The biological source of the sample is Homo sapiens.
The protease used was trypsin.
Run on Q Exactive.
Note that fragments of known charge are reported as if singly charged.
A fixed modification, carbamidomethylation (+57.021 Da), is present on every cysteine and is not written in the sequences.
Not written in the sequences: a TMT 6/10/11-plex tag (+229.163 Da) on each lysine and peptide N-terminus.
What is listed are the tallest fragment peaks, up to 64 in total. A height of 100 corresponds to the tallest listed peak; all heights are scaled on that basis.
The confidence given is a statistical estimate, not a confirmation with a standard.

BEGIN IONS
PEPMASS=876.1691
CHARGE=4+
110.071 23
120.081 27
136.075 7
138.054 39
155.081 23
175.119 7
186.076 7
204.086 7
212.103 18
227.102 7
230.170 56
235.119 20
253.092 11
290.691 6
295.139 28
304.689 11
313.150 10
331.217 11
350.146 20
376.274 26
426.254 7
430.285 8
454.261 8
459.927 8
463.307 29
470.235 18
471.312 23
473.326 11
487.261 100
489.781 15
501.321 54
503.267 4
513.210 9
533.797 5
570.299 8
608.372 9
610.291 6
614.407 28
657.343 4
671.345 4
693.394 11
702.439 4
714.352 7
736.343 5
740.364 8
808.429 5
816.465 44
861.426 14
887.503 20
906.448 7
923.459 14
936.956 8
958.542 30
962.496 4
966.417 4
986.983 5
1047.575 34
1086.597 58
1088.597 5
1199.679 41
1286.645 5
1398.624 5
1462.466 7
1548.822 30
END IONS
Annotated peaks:
175.119	y1
487.261	y5
923.459	y9
331.217	b1
430.285	b2
501.321	b3
614.407	b4
816.465	b6
887.503	b7
958.542	b8
1086.597	b9
1199.679	b10
1548.822	b13
986.983	b16^2
470.235	y5-NH3
570.299	y6-H2O
671.345	y7-H2O
473.326	a3
155.081	int PG
212.103	int PGG
235.119	int PH
253.092	int HD
313.150	int PGGT
350.146	int PHD
513.210	int PHDY
110.071	H immonium
120.081	F immonium
136.075	Y immonium
230.170	tag ion
Leading candidate: TVAISDAAQLPHDYCTT(+79.97)PGGTLFSTTPGGTR (0.50); TVAISDAAQLPHDYCTTPGGT(+79.97)LFSTTPGGTR (0.15); TVAISDAAQLPHDYCTTPGGTLFSTT(+79.97)PGGTR (0.15); TVAISDAAQLPHDY(+79.97)CTTPGGTLFSTTPGGTR (0.05)
Species: Homo sapiens; Neutral mass: 3500.647 Da